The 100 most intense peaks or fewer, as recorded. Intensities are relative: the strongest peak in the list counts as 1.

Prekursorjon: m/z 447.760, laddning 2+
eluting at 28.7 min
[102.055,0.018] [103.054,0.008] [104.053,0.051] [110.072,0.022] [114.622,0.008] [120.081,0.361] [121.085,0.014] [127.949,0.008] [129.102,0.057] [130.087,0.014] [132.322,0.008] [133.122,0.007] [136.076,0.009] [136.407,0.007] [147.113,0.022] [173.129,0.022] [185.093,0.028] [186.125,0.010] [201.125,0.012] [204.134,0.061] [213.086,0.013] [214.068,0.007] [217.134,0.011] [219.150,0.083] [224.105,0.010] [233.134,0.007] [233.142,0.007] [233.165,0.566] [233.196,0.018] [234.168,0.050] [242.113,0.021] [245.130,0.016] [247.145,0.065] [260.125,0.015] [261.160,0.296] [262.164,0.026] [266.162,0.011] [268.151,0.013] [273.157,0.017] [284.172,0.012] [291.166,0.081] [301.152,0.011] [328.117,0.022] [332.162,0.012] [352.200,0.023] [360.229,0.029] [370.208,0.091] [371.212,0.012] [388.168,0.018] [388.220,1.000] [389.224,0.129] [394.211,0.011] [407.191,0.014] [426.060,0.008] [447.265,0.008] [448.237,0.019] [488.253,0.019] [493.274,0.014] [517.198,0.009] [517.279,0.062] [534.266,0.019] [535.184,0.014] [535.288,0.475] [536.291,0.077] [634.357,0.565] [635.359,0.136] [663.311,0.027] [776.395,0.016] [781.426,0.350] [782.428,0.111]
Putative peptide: IFVFPSGK
Match confidence: secure
Other contenders: none close
Mods: none; Elemental formula: C45H67N9O10; Theoretical neutral mass: 893.5011 Da; Intensity explained: 91%; Bonds covered: 7 of 7; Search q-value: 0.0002; Source protein: Phosphomevalonate dehydratase small subunit (MMP0902, Q6LYT5); Organism: Methanococcus maripaludis; Stretches of unproven order: none
Matched peaks:
* 388.220 = y4
* 233.165 = a2
* 634.357 = y6
* 535.288 = y5
* 120.081 = Imm-F
* 781.426 = y7
* 261.160 = b2
* 635.359 = y6 13C
* 389.224 = y4 13C
* 782.428 = y7 13C
* 370.208 = y4-H2O
* 219.150 = internal-FV-CO
* 291.166 = y3
* 536.291 = y5 13C
* 247.145 = internal-FV
* 517.279 = y5-H2O
* 204.134 = y2
* 129.102 = y1-H2O
* 234.168 = a2 13C
* 360.229 = b3
* 185.093 = internal-PS
* 262.164 = b2 13C
* 147.113 = y1
* 242.113 = internal-PSG
* 273.157 = y3-H2O
* 245.130 = internal-FP
* 121.085 = Imm-F 13C
* 130.087 = y1-NH3
* 268.151 = y5^2
* 332.162 = internal-FPS
* 371.212 = y4-H2O 13C
* 394.211 = internal-FVF
* 217.134 = internal-FP-CO
* 224.105 = internal-PSG-H2O
* 186.125 = y2-H2O

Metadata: Organisms in this study: Nitratidesulfovibrio vulgaris str. Hildenborough and Methanococcus maripaludis S2. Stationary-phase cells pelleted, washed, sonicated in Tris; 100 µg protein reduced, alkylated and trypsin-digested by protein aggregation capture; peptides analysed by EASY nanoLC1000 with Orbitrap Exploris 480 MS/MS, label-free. The sample: treatment: monoculture; material: whole cells; medium: CCMA medium, anaerobic, 37 °C; time: stationary phase. The digesting enzyme was trypsin. Run on Orbitrap Exploris 480, fragmented with HCD.